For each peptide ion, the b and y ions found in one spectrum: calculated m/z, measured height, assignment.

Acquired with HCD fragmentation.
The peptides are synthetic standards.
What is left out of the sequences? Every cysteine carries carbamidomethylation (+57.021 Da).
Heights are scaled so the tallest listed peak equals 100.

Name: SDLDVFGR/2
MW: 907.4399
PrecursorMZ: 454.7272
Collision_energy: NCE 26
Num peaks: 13
175.119 4 y1
203.066 35 b2
232.140 10 y2
239.642 1 y4++
316.150 7 b3
353.698 5 y6++
379.209 47 y3
431.177 14 b4
478.277 56 y4
530.246 3 b5
593.304 100 y5
706.388 57 y6
821.415 7 y7

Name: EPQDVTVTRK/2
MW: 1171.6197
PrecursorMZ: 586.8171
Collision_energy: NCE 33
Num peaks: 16
147.113 5 y1
227.103 2 b2
302.692 1 y5++
303.214 8 y2
352.227 3 y6++
355.161 2 b3
404.262 24 y3
409.740 3 y7++
473.769 8 y8++
503.330 28 y4
522.296 27 y9++
604.378 100 y5
703.446 33 y6
818.473 33 y7
946.532 14 y8
1026.521 2 b9

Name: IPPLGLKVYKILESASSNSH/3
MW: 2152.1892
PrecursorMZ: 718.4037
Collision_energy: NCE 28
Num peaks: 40
156.077 19 y1
211.144 35 b2
243.109 5 y2
308.197 4 b3
357.152 2 y3
421.281 3 b4
444.184 3 y4
466.209 1 y9++
478.302 2 b5
522.751 1 y10++
531.216 10 y5
555.358 17 b10++
586.799 2 y11++
591.386 2 b6
602.253 7 y6
611.900 23 b11++
668.331 2 y12++
668.442 5 b12++
689.285 19 y7
717.865 8 y13++
732.963 4 b13++
776.479 2 b14++
781.912 3 y14++
811.998 2 b15++
818.328 16 y8
818.550 1 b8
838.454 2 y15++
855.514 1 b16++
866.965 8 y16++
923.507 5 y17++
931.412 13 y9
972.033 100 y18++
981.613 2 b9
999.567 3 b19++
1020.560 9 y19++
1044.496 5 y10
1109.708 2 b10
1172.591 2 y11
1335.654 1 y12
1434.722 1 y13

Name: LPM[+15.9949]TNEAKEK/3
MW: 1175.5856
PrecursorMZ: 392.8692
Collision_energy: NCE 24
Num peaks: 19
147.113 7 y1
211.144 4 b2
238.147 12 y4++
276.155 4 y2
358.180 1 b3
359.690 1 y6++
404.250 4 y3
410.214 3 y7++
475.287 6 y4
483.732 16 y8++
515.747 3 b9++
532.258 100 y9++
573.270 2 b5
604.330 2 y5
702.313 3 b6
718.373 2 y6
773.350 1 b7
819.421 6 y7
966.456 1 y8

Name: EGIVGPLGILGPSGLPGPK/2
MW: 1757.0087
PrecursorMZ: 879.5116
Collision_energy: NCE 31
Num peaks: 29
147.113 1 y1
187.071 17 b2
244.166 6 y2
300.155 36 b3
301.187 3 y3
398.240 77 y4
456.245 5 b5
511.324 3 y5
553.298 2 b6
568.345 5 y6
651.893 17 y14++
655.377 2 y7
666.382 4 b7
680.403 14 y15++
723.404 7 b8
729.938 4 y16++
752.430 40 y8
809.452 100 y9
836.488 9 b9
922.536 83 y10
949.572 3 b10
1006.593 1 b11
1035.620 17 y11
1092.641 49 y12
1205.725 7 y13
1302.778 32 y14
1359.799 42 y15
1360.783 15 b15
1458.868 5 y16

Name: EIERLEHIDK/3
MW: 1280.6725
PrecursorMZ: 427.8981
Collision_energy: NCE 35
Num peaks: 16
147.113 82 y1
243.134 6 b2
256.645 40 y4++
262.140 100 y2
321.166 2 y5++
375.224 47 y3
454.235 10 b7++
455.759 29 y7++
510.777 4 b8++
512.283 47 y4
520.280 73 y8++
528.278 25 b4
568.291 37 b9++
576.822 22 y9++
770.404 14 b6
907.463 5 b7

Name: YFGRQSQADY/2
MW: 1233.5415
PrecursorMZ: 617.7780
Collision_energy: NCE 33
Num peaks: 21
182.081 100 y1
297.108 67 y2
311.139 23 b2
326.664 1 b5++
368.145 6 y3
370.180 4 b6++
434.201 7 y7++
434.209 7 b7++
469.728 4 b8++
496.204 2 y4
524.262 16 b4
527.241 7 b9++
536.246 1 y9++
652.320 8 b5
739.352 15 b6
867.396 36 y7
867.411 36 b7
924.417 56 y8
938.448 25 b8
1053.475 43 b9
1071.485 19 y9

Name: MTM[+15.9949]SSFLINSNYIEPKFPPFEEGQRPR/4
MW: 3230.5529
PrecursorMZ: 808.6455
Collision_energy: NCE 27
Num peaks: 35
175.119 8 y1
233.095 25 b2
272.172 10 y2
307.180 5 y5++
371.701 9 y6++
380.131 16 b3
436.223 4 y7++
467.163 12 b4
528.948 10 y13+++
554.195 8 b5
558.283 10 y9++
606.810 51 y10++
664.011 6 y16+++
680.344 24 y11++
701.263 4 b6
702.025 9 y17+++
731.036 15 y18+++
742.395 19 y6
744.391 8 y12++
769.050 59 y19+++
792.918 100 y13++
806.745 75 y20+++
814.347 6 b7
844.440 53 y21+++
857.439 34 y14++
893.462 39 y22+++
913.981 31 y15++
922.473 32 y23+++
951.484 38 y24+++
995.513 16 y16++
1000.496 16 y25+++
1052.534 17 y17++
1096.050 12 y18++
1153.072 31 y19++
1209.614 12 y20++

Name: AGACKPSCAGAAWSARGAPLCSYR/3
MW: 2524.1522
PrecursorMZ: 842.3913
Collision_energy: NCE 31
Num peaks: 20
129.066 1 b2
175.119 2 y1
200.103 3 b3
360.134 11 b4
488.229 4 b5
585.281 1 b6
619.309 1 y11++
672.313 1 b7
747.867 1 y13++
783.386 1 y14++
795.382 1 y6
811.896 4 y15++
847.415 3 y16++
923.440 2 y8
927.430 2 y17++
970.946 7 y18++
970.965 7 b20++
1019.473 100 y19++
1083.520 7 y20++
1163.536 1 y21++

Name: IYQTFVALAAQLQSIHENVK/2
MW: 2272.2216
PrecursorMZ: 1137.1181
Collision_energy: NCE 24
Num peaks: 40
147.113 5 y1
246.181 5 y2
277.155 5 b2
360.224 12 y3
405.213 17 b3
489.267 21 y4
506.261 12 b4
626.326 55 y5
653.329 25 b5
739.410 13 y6
752.398 29 b6
761.423 3 y14++
810.957 3 y15++
823.435 41 b7
826.442 44 y7
884.491 8 y16++
935.015 16 y17++
936.519 36 b8
954.500 35 y8
999.044 14 y18++
1007.556 48 b9
1014.531 3 b18++
1064.065 13 b19++
1067.584 41 y9
1078.593 27 b10
1080.576 8 y19++
1195.643 42 y10
1206.652 13 b11
1266.680 100 y11
1319.736 15 b12
1337.717 85 y12
1447.794 7 b13
1450.801 47 y13
1521.838 72 y14
1534.826 3 b14
1620.907 36 y15
1767.975 8 y16
1784.969 4 b16
1869.023 6 y17
1914.012 5 b17

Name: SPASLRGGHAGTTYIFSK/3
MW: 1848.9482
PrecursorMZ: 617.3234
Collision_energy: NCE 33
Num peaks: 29
147.113 35 y1
185.092 52 b2
234.145 72 y2
256.129 20 b3
343.161 4 b4
381.213 68 y3
432.228 63 b9++
458.742 4 y8++
467.746 28 b10++
494.297 17 y4
496.257 31 b11++
546.781 15 b12++
597.305 36 b13++
657.361 18 y5
678.836 47 b14++
726.389 27 b8
735.378 28 b15++
754.404 14 y14++
758.408 17 y6
797.920 50 y15++
808.913 9 b16++
833.439 100 y16++
859.456 12 y7
863.448 27 b9
881.965 14 y17++
916.477 44 y8
934.485 3 b10
987.515 28 y9
991.507 7 b11

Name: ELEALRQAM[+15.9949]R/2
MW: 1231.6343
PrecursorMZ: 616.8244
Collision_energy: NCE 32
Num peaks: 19
175.119 100 y1
243.134 48 b2
322.154 7 y2
339.179 5 y5++
372.177 23 b3
393.191 10 y3
395.721 3 y6++
431.240 71 y7++
443.214 16 b4
495.761 8 y8++
521.250 23 y4
552.303 63 y9++
556.298 3 b5
677.351 3 y5
712.399 21 b6
840.457 9 b7
911.495 16 b8
990.515 2 y8
1058.530 21 b9

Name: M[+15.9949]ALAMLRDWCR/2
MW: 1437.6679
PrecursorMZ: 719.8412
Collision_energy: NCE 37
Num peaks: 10
175.119 100 y1
219.080 10 b2
332.164 8 b3
335.150 6 y2
521.229 67 y3
610.805 4 y9++
636.256 11 y4
646.324 20 y10++
905.441 5 y6
918.454 5 b8

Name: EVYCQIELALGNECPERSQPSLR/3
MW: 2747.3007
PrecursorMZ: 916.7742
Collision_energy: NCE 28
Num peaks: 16
175.119 12 y1
229.118 48 b2
392.182 17 b3
422.243 8 y7++
552.212 11 b4
615.306 9 y10++
765.360 44 y13++
793.355 12 b6
821.902 30 y14++
857.420 58 y15++
913.963 23 y16++
978.484 100 y17++
1035.026 45 y18++
1099.055 44 y19++
1179.070 24 y20++
1260.602 19 y21++